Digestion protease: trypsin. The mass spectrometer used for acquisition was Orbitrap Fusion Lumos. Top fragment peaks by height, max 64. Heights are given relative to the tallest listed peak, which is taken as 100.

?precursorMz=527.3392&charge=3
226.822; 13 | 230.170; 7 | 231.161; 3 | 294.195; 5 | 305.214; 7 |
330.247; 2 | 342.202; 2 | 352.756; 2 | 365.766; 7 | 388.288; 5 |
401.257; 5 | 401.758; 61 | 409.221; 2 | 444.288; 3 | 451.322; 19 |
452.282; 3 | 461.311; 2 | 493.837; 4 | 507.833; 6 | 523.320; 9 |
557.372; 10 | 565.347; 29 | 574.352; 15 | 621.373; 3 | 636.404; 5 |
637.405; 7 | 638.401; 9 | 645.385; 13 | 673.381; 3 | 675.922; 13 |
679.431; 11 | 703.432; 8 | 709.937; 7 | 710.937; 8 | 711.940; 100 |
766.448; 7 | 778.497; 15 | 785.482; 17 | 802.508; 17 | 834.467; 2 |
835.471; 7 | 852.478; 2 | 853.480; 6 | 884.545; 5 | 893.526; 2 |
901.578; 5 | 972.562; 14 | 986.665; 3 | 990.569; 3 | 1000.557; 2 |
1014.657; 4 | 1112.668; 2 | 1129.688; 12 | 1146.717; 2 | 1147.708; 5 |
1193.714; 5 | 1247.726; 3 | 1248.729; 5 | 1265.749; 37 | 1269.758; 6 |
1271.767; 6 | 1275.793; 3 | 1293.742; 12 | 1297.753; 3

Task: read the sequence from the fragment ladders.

From precursor m/z 527.3392 and charge 3+, the neutral mass comes to 1578.996 Da.

y ions read from the C-terminal end; the starting point is water plus a proton (19.018):
y1 451.322: +432.304 = K(+304.21)
y3 679.431: +228.109 = possibly D + L/I, or E + V, or M + P
y4 778.497: +99.066 = V
y5 893.526: +115.029 = D
Last y -> MH+ (whole peptide): 686.48 = an unassigned stretch

Beginning at a proton (1.007), read the b ions from the N-terminus:
b1 461.311: +460.304 = R with the terminal +304.21
b? 802.508: +341.197 = an unassigned stretch
b? 901.578: +99.070 = V
b? 1014.657: +113.079 = L/I
b? 1129.688: +115.031 = D
Final b -> MH+ less water: 432.30 = K(+304.21)

Across the two ladders, b 461.311 to the complement of y 893.526: 226.17 = a gap consistent with L/I + L/I

From these steps alone: (tmtpro)-R[226.17 Da]DVLDK(tmtpro). L is written for L/I.

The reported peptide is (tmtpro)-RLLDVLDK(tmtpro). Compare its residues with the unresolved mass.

LL accounts for the 226.17 gap (calc. 226.168).
Peptide mass: 1578.995 Da (calculated).

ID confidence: confident
Peak labels: b4^2 = 401.758, b7^2 = 565.347, y1 = 451.322, b4-17 = 785.482, b4 = 802.508, y4 = 778.497, b7 = 1129.688, y3 = 679.431, b2-17 = 557.372, cleaved tag = 305.214, b6^2 = 507.833, b5-17 = 884.545, b5 = 901.578, b6 = 1014.657, a6 = 986.665, b1^2 = 231.161, y5 = 893.526, b1 = 461.311, int. LLD = 342.202, b7-17 = 1112.668